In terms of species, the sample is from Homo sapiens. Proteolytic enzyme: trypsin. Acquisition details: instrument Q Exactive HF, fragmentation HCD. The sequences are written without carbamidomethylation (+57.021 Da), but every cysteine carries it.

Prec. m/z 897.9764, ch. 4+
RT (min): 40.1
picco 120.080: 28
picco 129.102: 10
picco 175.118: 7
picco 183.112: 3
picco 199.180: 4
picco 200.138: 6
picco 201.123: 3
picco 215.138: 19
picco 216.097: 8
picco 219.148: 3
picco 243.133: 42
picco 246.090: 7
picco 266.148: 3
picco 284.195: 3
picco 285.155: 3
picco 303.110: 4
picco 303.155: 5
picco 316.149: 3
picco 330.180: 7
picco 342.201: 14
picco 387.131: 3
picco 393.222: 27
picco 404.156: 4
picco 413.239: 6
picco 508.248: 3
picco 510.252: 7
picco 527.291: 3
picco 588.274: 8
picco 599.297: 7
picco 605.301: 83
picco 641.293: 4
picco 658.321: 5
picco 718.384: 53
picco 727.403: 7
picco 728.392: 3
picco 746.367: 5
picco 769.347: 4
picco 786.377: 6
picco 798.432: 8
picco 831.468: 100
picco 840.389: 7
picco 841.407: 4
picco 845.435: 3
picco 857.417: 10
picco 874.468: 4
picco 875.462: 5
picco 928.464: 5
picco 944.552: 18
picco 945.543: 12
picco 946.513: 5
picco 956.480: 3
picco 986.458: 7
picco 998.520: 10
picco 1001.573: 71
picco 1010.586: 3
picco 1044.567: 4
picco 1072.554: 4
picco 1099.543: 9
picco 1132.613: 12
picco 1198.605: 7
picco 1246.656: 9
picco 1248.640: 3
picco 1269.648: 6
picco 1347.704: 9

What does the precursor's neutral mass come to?
3587.876 Da, from (m/z − 1.00728) × 4.

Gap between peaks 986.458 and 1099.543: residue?
The gap comes to 113.085. The residue that fits is leucine or isoleucine (L/I), residue mass 113.084.

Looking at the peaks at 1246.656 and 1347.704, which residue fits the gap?
A gap of 101.048 fits threonine (T), residue mass 101.048.

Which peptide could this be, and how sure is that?
LEVANMQAELVAKPSVSVEFVTNMGIIIPDFAR [0.99]

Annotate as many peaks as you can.
imm. F = 120.080, y1+ = 175.118, VT-H2O internal = 183.112, AK internal = 200.138, VT internal = 201.123, a2+ = 215.138, TN internal = 216.097, b2+ = 243.133, NM internal = 246.090, LVA internal = 284.195, VAN internal = 285.155, NMG internal = 303.110, y5++ = 303.155, SVE internal = 316.149, b3+ = 342.201, y3+ = 393.222, TNMG internal = 404.156, b4+ = 413.239, y4+ = 508.248, b5-NH3+ = 510.252, y5-NH3+ = 588.274, PSVSVE internal = 599.297, y5+ = 605.301, b6-NH3+ = 641.293, b6+ = 658.321, y6+ = 718.384, b7-NH3+ = 769.347, b7+ = 786.377, y7+ = 831.468, b8-NH3+ = 840.389, b8+ = 857.417, b17-H2O++ = 875.462, y8+ = 944.552, b9+ = 986.458, b19++ = 998.520, y9+ = 1001.573, b10+ = 1099.543, y10+ = 1132.613, b11+ = 1198.605, y11+ = 1246.656, b12+ = 1269.648, y12+ = 1347.704

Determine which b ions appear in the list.
b2, b3, b4, b6, b7, b8, b9, b10, b11, b12 and b19.

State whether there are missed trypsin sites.
Count: 0.